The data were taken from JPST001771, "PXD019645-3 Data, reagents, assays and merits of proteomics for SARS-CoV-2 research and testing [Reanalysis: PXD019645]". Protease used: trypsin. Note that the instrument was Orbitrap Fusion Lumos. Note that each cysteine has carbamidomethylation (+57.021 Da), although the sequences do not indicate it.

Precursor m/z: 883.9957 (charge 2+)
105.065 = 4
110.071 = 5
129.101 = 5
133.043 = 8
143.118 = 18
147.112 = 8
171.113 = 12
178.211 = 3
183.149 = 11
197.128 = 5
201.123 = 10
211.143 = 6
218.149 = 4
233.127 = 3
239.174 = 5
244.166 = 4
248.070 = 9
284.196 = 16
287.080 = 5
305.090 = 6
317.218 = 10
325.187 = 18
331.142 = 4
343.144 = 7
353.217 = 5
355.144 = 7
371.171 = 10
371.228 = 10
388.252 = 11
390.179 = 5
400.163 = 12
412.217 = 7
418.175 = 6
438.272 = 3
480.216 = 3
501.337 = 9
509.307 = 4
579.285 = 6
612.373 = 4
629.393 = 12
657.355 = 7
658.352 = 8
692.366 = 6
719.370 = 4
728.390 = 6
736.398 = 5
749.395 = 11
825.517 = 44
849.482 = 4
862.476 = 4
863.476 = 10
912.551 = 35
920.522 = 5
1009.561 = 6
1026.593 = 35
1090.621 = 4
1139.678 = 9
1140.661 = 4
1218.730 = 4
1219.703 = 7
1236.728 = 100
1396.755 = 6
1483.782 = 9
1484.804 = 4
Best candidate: GIISCPLNSPVQLAGLK
Assignment confidence: near certain
Formula: C78H135N21O23S | Precursor mass error: +0.5 ppm | Matched intensity: 73% | Bonds covered: 13 of 16 | Precursor neutral mass: 1765.977 Da | Order not fixed by the main ion series: G1-I2, P10-V11, G15-L16
Identified fragments:
  1236.728 y12
  825.517 y8
  1026.593 y10
  912.551 y9
  325.187 int(PLN)
  143.118 a2
  284.196 b3
  629.393 y6
  171.113 b2
  388.252 y4
  183.149 int(PL-CO)
  201.123 int(IS)
  317.218 y3
  371.171 int(CPL)
  371.228 b4
  501.337 y5
  248.070 int(SC)
  1483.782 y14
  1139.678 y11
  133.043 imm(C(cam))
  147.112 y1
  1219.703 y12-NH3
  412.217 int(PLNS)
  1009.561 y10-NH3
  211.143 int(PL)
  1396.755 y13
  129.101 y1-H2O
  353.217 b4-H2O
  197.128 int(PV)
  612.373 y6-NH3
  1218.730 y12-H2O
  509.307 int(PVQLA)
  438.272 int(PVQL)